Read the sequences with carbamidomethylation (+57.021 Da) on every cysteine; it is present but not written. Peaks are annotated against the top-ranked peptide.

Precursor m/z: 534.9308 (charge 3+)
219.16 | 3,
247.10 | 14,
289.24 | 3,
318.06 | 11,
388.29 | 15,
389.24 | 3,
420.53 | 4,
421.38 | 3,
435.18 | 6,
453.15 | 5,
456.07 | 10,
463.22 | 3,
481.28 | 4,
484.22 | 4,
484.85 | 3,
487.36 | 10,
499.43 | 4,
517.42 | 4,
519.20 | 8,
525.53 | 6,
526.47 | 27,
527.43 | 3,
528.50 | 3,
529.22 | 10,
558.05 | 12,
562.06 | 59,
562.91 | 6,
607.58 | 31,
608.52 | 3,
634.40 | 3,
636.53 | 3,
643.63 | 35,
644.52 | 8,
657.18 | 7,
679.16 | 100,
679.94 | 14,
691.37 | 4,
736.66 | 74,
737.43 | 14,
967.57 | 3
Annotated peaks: 679.16 y12++, 736.66 y13++, 562.06 y10++, 643.63 y11++, 526.47 y9++, 247.10 b2, 318.06 b3, 529.22 parent-H2O+++, 481.28 b4, 463.22 b4-H2O, 219.16 a2
Peptide candidates:
  MDAYAPVLMEHGLR, 90%
Mods: none; Molecular formula: C70H111N19O20S2; Calculated monoisotopic mass: 1601.7694 Da; Error: +0.7 ppm; Bonds covered: 5 of 13; Protein match: Fe-S-containing hydro-lyase (B2M23_15605, A0AAC9QW79); Protein's organism: Eubacterium limosum; Precursor neutral mass: 1601.771 Da; Order not fixed by the main ion series: P6-R14

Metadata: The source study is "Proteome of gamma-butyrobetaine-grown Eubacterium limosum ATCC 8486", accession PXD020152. Species: Eubacterium limosum. Sample conditions: strain: ATCC 8486; genome: CP019962.1; material: cells; treatment: gamma-butyrobetaine as growth substrate; dose: 50 mM; medium: defined anaerobic low salt medium. The proteins underwent trypsin digestion. Instrument for these spectra: Orbitrap Fusion. Fragment tolerance: 0.5 m/z.